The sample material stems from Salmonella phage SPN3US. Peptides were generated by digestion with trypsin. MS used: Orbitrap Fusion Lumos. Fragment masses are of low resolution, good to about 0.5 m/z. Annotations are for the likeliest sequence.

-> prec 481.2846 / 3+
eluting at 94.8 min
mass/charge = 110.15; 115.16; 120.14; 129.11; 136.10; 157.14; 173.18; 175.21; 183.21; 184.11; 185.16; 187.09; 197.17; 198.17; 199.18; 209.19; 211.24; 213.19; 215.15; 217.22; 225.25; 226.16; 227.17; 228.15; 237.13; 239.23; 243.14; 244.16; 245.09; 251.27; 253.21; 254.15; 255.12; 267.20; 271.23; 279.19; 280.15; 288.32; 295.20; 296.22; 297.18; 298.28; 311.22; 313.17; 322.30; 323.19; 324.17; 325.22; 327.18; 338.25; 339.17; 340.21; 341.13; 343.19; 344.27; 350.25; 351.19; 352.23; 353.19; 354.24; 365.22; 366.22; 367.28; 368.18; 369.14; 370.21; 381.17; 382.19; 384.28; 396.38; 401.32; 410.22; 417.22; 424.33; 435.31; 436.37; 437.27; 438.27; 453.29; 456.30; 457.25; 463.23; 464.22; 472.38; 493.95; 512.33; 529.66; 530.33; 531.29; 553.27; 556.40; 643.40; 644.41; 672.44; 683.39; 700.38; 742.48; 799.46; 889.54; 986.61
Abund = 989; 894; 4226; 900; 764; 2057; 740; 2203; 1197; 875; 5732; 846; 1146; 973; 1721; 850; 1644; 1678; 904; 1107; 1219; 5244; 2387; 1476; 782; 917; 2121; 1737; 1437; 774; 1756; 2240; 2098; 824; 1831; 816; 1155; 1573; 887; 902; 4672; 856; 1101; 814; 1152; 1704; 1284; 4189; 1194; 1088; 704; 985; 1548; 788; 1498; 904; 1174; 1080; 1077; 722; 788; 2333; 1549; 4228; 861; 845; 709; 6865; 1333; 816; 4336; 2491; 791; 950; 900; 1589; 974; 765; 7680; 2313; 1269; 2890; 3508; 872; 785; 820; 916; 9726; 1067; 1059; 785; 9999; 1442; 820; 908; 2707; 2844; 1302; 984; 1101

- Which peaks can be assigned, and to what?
  175.21: y1, 288.32: y2, 401.32: y3, 530.33: y4, 643.40: y5, 742.48: y6, 889.54: y7, 986.61: y8, 493.95: y8^2+, 213.19: b2, 327.18: b3, 456.30: b4, 553.27: b5, 700.38: b6, 799.46: b7, 157.14: y1-18, 271.23: y2-17, 384.28: y3-17, 185.16: a2, 512.33: y4-18 or b9-18^2+, 120.14: imm. F, 531.29: y4 M+1, 644.41: y5 M+1

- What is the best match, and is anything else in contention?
  LVNEPFVIELLR
Assignment confidence: secure, 99%

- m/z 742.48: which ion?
  The signal at m/z 742.48 corresponds to y6, namely the last 6 residues (VIELLR), charge 1+.

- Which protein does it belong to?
  Uncharacterized protein (SPN3US_0028, G5DEC1), residues 263 to 274.

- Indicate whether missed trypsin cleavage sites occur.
  No missed sites.

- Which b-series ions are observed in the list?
  b2, b3, b4, b5, b6 and b7.